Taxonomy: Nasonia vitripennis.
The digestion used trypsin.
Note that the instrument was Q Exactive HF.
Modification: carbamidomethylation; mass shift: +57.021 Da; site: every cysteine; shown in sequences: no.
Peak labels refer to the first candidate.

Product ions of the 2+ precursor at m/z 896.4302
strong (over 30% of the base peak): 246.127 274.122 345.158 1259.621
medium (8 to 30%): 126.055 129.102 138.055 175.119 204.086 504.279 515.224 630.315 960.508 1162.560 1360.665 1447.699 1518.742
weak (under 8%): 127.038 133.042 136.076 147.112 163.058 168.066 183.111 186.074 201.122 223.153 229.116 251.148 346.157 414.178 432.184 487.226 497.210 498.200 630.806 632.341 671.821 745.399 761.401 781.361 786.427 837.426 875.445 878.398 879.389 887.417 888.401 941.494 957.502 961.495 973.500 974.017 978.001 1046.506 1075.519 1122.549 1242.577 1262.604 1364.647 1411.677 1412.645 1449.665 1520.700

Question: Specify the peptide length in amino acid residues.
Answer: Residue count: 16.

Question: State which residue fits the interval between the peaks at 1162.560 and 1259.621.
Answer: Observed difference: 97.061. Matching residue: proline (P). Residue mass: 97.053.

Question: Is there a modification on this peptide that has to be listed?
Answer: No, there is none to report.

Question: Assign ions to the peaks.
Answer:
m/z 175.119: y1
m/z 504.279: y4
m/z 632.341: y5
m/z 960.508: y8
m/z 1162.560: y10
m/z 1259.621: y11
m/z 630.315: y11 2+
m/z 1360.665: y12
m/z 1447.699: y13
m/z 1518.742: y14
m/z 274.122: b2
m/z 345.158: b3
m/z 414.178: b4-H2O
m/z 515.224: b5-H2O
m/z 133.042: a1
m/z 246.127: a2
m/z 887.417: precursor-H2O 2+
m/z 183.111: int SI-H2O
m/z 201.122: int SI

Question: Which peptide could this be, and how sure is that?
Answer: {"CIASTPSDSQLQSIER": 0.99}

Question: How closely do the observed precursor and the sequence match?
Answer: Since the calculated m/z is 896.4307, the error works out to -0.6 ppm.

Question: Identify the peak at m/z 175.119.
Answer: m/z 175.119 is due to y1, that is, the last residue (R), charge 1+.

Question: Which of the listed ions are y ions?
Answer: y1, y4, y5, y8, y10, y11, y12, y13 and y14.

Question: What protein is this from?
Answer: RING-type E3 ubiquitin transferase (100122483, A0A7M7G780), residues 316 to 331.